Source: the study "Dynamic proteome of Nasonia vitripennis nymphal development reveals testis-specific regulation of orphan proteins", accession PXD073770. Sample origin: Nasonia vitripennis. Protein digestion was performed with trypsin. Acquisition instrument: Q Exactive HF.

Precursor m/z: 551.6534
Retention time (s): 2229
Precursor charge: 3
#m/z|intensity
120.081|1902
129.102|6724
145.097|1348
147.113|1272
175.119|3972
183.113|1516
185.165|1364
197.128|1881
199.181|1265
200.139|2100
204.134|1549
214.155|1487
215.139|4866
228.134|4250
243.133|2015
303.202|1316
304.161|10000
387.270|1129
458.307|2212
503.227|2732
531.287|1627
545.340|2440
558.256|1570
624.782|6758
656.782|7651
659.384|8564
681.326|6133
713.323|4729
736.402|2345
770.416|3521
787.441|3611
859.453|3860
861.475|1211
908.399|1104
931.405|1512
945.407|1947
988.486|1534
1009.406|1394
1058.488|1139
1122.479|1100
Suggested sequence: QLAKPTNLQNSAVLR
Match confidence: 90%
Modified residues: none; Elemental formula: C71H125N23O22; Mass error: +0.9 ppm; Order taken from the database: Q1-L8, V13-L14
Fragment matches: 175.119 y1, 214.155 a2, 387.270 y3, 458.307 y4, 545.340 y5, 659.384 y6, 736.402 b7-NH3, 770.416 y7-NH3, 787.441 y7